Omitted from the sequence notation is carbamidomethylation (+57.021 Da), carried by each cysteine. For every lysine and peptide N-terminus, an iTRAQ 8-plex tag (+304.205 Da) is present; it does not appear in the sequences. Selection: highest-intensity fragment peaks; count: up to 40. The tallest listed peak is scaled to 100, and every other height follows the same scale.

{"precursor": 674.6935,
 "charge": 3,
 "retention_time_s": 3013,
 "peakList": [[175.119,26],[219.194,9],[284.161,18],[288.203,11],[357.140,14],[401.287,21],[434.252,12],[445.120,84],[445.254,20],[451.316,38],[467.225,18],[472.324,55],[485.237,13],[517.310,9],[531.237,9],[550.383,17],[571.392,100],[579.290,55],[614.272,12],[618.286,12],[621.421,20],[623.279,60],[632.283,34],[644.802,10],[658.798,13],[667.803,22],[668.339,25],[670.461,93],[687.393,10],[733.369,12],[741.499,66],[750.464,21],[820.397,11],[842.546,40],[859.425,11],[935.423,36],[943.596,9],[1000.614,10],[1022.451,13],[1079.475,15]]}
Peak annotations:
ion	m/z
y1	175.12
y2	288.20
y3	401.29
b1	434.25
y4	472.32
y5	571.39
y6	670.46
b4	733.37
y7	741.50
b5	820.40
y8	842.55
b6	935.42
y9	943.60
y10	1000.61
b7	1022.45
b8	1079.48
Proposed peptide: EEP[Oxidation]GSDSGTTAVVALIR - 0.30 or none of these - 0.70

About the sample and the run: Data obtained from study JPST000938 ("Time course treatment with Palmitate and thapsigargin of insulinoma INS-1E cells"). Sample species: Rattus rattus. Rat INS-1E insulinoma cells were treated with palmitate or thapsigargin over a time course (0, 4, 16, 24 h) in biological duplicate, each set labelled with iTRAQ 8-plex. The study maps the beta-cell proteome response to lipotoxicity and ER stress. Sample conditions: material: INS-1E insulinoma cells; strain: INS-1E. Digested with trypsin. For these measurements the instrument was LTQ Orbitrap Velos and fragmentation was done by HCD.